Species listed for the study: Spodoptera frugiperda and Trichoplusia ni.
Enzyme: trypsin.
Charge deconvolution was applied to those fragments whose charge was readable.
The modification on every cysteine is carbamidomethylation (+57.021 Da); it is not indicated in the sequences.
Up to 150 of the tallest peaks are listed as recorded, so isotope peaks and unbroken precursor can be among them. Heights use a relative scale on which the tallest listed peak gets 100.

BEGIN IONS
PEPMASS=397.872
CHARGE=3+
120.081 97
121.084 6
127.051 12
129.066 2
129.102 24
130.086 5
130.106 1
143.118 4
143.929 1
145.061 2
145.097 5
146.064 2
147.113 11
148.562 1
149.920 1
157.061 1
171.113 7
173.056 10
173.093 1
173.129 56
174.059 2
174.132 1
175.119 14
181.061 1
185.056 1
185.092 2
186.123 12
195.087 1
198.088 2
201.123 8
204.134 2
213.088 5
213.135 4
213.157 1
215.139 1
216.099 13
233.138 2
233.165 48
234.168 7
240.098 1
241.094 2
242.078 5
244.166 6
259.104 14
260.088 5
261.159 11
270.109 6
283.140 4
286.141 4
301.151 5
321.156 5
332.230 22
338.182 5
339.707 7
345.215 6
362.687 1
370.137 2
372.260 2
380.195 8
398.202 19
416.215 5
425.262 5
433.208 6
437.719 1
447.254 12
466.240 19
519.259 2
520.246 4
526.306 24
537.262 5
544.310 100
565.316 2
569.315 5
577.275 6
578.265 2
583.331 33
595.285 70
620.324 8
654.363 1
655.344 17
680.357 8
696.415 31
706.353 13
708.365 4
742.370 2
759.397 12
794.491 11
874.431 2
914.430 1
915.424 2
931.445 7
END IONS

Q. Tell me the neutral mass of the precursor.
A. 1190.594 Da [(m/z − 1.00728) × 3].

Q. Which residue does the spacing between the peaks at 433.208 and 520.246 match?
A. A gap of 87.038 fits serine (S), residue mass 87.032.

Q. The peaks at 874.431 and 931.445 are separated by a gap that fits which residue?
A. The residue mass of glycine (G) is 57.021, which matches the gap of 57.014.

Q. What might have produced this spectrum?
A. FLGDSQPDGKK 0.99

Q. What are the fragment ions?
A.
immonium F	120.081
immonium F 13C	121.084
y1-H2O	129.102
y1-NH3	130.086
y1-H2O 13C	130.106
internal-LG-CO	143.118
internal-GD-CO	145.061
y1	147.113
internal-LG	171.113
internal-GD	173.056
internal-GD 13C	174.059
internal-PD-CO	185.092
internal-GK	186.123
internal-SQ-H2O	198.088
internal-PD	213.088
internal-SQ	216.099
a2	233.165
a2 13C	234.168
internal-GDS-H2O	242.078
internal-GDS	260.088
b2	261.159
internal-PDG	270.109
internal-LGD	286.141
internal-DGK	301.151
y3	332.230
internal-PDGK	398.202
b4	433.208
y8^2+	437.719
y4	447.254
b5	520.246
y5-H2O	526.306
y5	544.310
y6-H2O	654.363
y6-NH3	655.344
y7-NH3	742.370
y7	759.397
y8	874.431
y9-NH3	914.430
y9	931.445

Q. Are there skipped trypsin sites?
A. 1 missed: after K10.

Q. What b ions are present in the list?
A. b2, b4 and b5.

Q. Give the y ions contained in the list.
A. y1, y3, y4, y5, y7, y8 and y9.

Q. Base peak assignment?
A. The peak at m/z 544.310 belongs to y5, i.e. the last 5 residues (PDGKK), charge 1+.